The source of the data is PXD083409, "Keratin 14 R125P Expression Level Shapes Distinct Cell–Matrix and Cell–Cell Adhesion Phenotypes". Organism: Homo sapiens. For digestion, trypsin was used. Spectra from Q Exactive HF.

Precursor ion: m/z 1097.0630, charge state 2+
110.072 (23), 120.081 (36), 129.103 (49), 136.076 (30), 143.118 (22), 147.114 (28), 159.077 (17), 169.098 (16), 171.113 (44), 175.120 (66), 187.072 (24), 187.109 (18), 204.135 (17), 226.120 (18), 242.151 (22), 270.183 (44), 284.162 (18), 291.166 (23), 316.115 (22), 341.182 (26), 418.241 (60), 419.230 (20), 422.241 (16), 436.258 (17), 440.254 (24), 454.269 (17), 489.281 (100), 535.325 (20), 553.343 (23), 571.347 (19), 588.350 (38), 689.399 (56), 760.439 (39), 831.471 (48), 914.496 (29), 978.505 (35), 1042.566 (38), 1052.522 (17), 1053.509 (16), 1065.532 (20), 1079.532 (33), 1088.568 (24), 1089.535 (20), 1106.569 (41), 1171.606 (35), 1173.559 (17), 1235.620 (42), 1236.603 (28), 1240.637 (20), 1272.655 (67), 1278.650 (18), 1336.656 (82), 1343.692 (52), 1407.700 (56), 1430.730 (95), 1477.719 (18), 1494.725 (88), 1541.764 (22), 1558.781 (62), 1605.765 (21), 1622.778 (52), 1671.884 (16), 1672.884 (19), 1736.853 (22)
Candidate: GLVSTLQSATEQM[Oxidation]AATVAGSVR
Conf.: 99%
PTMs: oxidation on M13
Formula: C90H157N27O34S
Intensity explained: 69%
Backbone bonds with an ion: 16 of 21
Order not fixed by the main ion series: G1-L2, S4-L6, G19-V21
Explained peaks:
- 143.118: a2
- 159.077: int SA
- 169.098: int VS-H2O
- 171.113: b2
- 175.120: y1
- 187.109: int VS
- 242.151: int LQ
- 270.183: b3
- 418.241: y4
- 440.254: b5-H2O
- 489.281: y5
- 553.343: b6-H2O
- 571.347: b6
- 588.350: y6
- 689.399: y7
- 760.439: y8
- 831.471: y9
- 978.505: y10
- 1042.566: y11-CH4SO
- 1088.568: prec-NH3++
- 1089.535: y11-NH3
- 1106.569: y11
- 1171.606: y12-CH4SO
- 1235.620: y12
- 1272.655: y13-CH4SO
- 1336.656: y13
- 1343.692: y14-CH4SO
- 1407.700: y14
- 1430.730: y15-CH4SO
- 1477.719: y15-NH3
- 1494.725: y15
- 1558.781: y16-CH4SO
- 1605.765: b16
- 1622.778: y16